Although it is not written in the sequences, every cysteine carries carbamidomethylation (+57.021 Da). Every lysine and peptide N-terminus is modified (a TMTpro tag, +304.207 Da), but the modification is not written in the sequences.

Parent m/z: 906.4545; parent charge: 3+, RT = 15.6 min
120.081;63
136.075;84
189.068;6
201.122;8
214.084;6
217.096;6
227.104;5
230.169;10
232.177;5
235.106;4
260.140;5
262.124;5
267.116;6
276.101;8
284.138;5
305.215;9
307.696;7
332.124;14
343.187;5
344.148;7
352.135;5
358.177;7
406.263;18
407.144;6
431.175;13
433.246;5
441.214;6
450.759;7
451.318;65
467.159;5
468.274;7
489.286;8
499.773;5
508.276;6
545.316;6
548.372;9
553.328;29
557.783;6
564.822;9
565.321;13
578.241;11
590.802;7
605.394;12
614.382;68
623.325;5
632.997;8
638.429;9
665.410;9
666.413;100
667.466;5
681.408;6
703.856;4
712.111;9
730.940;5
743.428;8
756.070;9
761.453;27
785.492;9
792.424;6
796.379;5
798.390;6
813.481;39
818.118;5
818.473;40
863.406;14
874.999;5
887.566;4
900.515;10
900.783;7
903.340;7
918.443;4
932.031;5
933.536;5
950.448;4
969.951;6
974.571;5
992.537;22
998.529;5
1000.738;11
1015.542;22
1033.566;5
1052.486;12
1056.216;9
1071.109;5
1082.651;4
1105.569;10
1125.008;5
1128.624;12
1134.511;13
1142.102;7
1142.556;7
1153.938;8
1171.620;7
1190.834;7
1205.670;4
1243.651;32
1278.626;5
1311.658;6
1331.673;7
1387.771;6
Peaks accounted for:
451.32  y1 +K
614.38  y2 +Y
307.70  y2(2+)
761.45  y3 +F
818.47  y4 +G
992.54  y6 +SS
590.80  y8(2+) +GM
406.26  b1 +T
553.33  b2 +F
666.41  b3 +I
813.48  b4 +F
900.52  b5 +S
1015.54  b6 +D
1128.62  b7 +L
1243.65  b8 +D
1105.57  y7-H2O
785.49  a4
900.78  parent-NH3(3+)
189.07  internal MG
217.10  internal FS-H2O
235.11  internal FS
276.10  internal GMS
352.14  internal YMG
407.14  internal MGMS
431.18  internal SDLD
467.16  internal DYMG
120.08  Imm-F
136.08  Imm-Y
305.22  intact tag
Sequences that fit:
1) TFIFSDLDYMGMSSGFYK (prob. 0.99)
Mods: only the fixed ones; Molecular formula: C114[13C]14H187N21[15N]4O35S2; Precursor error: +0.1 ppm; Matched intensity: 60%; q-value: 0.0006; Species: Homo sapiens

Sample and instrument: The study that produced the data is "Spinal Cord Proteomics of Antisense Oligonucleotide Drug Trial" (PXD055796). Organism of origin: Homo sapiens. Sample conditions: run type: fraction series; material: spinal cord tissue; extract: high-pH reversed-phase peptide fraction; fraction: 24. The protein sample was treated with trypsin for digestion. Precursors were fragmented using HCD; instrument: Orbitrap Astral.